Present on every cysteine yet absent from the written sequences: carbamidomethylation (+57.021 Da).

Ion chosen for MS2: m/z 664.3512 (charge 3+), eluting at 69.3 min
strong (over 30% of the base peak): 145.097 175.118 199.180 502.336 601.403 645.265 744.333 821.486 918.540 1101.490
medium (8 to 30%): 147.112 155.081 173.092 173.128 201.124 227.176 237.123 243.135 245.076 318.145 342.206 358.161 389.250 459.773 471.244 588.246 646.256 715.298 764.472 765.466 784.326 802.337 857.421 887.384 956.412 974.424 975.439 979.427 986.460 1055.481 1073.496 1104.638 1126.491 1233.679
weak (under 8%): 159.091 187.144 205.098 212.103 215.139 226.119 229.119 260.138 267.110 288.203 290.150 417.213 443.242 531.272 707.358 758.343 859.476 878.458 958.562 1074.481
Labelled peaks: {"175.118": "y1 +R", "288.203": "y2 +I", "389.250": "y3 +T", "502.336": "y4 +L", "601.403": "y5 +V", "764.472": "y6 +Y", "821.486": "y7 +G", "918.540": "y8 +P", "459.773": "y8(2+)", "1104.638": "y10 +SV", "1233.679": "y11 +E", "173.092": "b2 +TA", "758.343": "b7", "887.384": "b8 +E", "974.424": "b9 +S", "1073.496": "b10 +V", "155.081": "b2-18", "212.103": "b3-18", "956.412": "b9-18", "1055.481": "b10-18", "145.097": "a2", "187.144": "internal LT-28", "201.124": "internal LD-28", "215.139": "internal LT", "229.119": "internal LD", "267.110": "internal HE", "318.145": "internal PGY", "417.213": "internal VPGY"}
Leading candidate: TAGYLDHESVPGYVLTIR (confidence 90%)
PTMs: none | Molecular formula: C90H139N23O28 | Theoretical neutral mass: 1990.0160 Da | Error: +7.9 ppm | Bond coverage: 12 of 17 | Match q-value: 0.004 | Neutral mass: 1990.032 Da

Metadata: Sample from Dreissena polymorpha. Proteins were cut into peptides with trypsin. Run on Q Exactive HF.